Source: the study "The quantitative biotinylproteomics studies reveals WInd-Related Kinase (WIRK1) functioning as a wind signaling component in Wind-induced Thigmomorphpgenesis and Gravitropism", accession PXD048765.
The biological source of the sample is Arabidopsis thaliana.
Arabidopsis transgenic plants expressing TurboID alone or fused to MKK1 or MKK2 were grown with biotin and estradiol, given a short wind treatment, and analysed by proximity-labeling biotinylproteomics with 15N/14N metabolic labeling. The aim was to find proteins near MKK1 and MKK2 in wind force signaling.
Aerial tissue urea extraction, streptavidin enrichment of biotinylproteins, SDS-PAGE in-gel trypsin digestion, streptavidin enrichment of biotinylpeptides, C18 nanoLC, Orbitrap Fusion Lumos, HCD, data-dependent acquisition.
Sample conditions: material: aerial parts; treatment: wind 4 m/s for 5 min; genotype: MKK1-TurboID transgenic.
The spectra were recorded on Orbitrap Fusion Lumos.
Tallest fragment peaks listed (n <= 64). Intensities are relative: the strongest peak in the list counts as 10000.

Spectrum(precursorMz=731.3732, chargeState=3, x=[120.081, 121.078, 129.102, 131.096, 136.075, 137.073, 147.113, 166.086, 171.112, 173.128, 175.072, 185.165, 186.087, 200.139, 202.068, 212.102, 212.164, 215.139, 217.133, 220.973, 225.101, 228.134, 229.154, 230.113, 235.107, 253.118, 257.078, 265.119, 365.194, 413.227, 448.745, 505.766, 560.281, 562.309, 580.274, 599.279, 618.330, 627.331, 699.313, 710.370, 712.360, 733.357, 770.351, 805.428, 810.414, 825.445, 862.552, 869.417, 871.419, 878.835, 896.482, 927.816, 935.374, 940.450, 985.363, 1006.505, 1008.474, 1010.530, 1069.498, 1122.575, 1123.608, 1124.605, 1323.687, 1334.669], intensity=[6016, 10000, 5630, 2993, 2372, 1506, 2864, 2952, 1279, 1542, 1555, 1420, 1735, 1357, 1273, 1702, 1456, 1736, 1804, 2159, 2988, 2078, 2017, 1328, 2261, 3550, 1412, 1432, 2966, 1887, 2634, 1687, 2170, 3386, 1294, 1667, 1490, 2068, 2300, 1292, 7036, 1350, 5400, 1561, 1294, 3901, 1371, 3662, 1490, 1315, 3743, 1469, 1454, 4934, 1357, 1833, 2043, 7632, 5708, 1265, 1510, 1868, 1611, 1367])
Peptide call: REPSEIIANIEAVANSM[Oxidation]GFK
Match probability: 0.99
Alternatives: none
Modified residues: oxidation on M17
Molecular formula: C94H154N26O32S
Theoretical neutral mass: 2191.0943 Da
Precursor error: +1.6 ppm
Share of listed intensity explained: 53%
Bond coverage: 11 of 19
Protein: CBL-interacting serine/threonine-protein kinase 24 (CIPK24, Q9LDI3)
Position in protein: 345-364
Species: Arabidopsis thaliana
Observed mass: 2191.098 Da
Residues the ladder does not order: R1-E5, N15-F19
Marked peaks:
  147.113 y1 +K
  699.313 y6
  770.351 y7 +A
  869.417 y8 +V
  940.450 y9 +A
  1069.498 y10 +E
  599.279 b5
  712.360 b6 +I
  825.445 b7 +I
  413.227 b7^2
  896.482 b8 +A
  448.745 b8^2
  1010.530 b9 +N
  505.766 b9^2
  1123.608 b10 +I
  562.309 b10^2
  1323.687 b12 +EA
  129.102 y1-H2O
  805.428 y8-CH4SO
  365.194 b3-H2O
  171.112 int(AV)
  186.087 int(AN)
  200.139 int(NI-CO)
  228.134 int(NI)
  120.081 imm. F
  1124.605 b10 isotope